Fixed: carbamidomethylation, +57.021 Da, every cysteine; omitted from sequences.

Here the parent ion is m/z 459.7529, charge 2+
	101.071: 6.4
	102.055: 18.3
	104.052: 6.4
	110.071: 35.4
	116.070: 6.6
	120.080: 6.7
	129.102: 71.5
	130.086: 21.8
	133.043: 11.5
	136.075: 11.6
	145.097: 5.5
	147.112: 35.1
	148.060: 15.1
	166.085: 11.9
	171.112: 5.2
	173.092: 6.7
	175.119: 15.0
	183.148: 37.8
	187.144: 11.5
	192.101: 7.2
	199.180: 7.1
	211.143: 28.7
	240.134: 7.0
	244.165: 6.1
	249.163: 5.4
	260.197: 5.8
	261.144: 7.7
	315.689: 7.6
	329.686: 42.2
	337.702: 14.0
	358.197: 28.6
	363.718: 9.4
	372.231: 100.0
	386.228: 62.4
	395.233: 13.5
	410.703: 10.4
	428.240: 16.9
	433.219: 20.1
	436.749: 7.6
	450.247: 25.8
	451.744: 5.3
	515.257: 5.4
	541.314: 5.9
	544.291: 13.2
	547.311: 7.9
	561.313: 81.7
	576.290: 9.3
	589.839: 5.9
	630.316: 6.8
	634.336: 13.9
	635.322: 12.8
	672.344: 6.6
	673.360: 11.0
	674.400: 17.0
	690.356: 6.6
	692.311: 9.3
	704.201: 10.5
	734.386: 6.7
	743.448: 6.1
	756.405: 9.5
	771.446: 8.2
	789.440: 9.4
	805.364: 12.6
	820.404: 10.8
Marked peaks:
102.055 immonium E
120.080 immonium F
148.060 y1
261.144 y2
329.686 b5(2+)
358.197 y3
386.228 b6(2+)
433.219 b3
544.291 b4-NH3
561.313 b4
771.446 b6
Proposed sequence: RFEKPLE
Reliability: 0.80

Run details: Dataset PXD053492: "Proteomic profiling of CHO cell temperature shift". This one is from Cricetulus griseus. Sample conditions: strain: CHO-K1 (monoclonal antibody producing); material: cells; medium: SFM-II; treatment: temperature shift to 31 °C. The proteins had been digested by trypsin. The fragmentation method was HCD, and the measurements were made on Orbitrap Eclipse.